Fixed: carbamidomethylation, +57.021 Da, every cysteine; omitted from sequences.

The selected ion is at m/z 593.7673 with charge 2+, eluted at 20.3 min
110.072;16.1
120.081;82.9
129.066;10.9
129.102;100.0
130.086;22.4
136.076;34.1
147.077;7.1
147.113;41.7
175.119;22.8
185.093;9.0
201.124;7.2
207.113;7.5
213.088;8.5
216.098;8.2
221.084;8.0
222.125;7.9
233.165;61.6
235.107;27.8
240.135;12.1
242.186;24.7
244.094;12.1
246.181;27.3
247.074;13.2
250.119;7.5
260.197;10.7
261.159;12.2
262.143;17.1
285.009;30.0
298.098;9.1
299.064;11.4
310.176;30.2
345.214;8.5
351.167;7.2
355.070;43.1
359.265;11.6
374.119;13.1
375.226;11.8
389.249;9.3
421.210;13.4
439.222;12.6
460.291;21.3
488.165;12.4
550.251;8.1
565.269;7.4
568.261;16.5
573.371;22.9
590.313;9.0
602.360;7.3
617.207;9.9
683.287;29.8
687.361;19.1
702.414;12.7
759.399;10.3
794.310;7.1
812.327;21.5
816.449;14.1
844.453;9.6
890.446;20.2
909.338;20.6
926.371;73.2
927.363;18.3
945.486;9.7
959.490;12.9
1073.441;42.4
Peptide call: IFNEDEEYK [99%]
Elemental formula: C53H75N11O20
Calculated mass: 1185.5190 Da
Precursor mass error: +0.9 ppm
Explained intensity: 53%
Backbone bonds with an ion: 8 of 8
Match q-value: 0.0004
Protein match: acetyl-CoA C-acetyltransferase (LOC726218, A0A7M7MX98)
Residues: 235-243
Observed mass: 1185.520 Da
Residues whose order the peaks leave open: none
Explained peaks: F immonium at 120.081 | y1-H2O at 129.102 | y1-NH3 at 130.086 | Y immonium at 136.076 | y1 at 147.113 | int NE-CO at 216.098 | a2 at 233.165 | int NE at 244.094 | b2 at 261.159 | y2 at 310.176 | int EDE at 374.119 | y3-H2O at 421.210 | y3 at 439.222 | int NEDE at 488.165 | y4-H2O at 550.251 | y4 at 568.261 | y5 at 683.287 | y6 at 812.327 | y7-NH3 at 909.338 | y7 at 926.371 | y8 at 1073.441

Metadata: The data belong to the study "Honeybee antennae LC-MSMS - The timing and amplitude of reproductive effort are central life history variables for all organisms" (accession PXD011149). Sampled organism(s): Apis mellifera. Protease: trypsin. Measured on Q Exactive.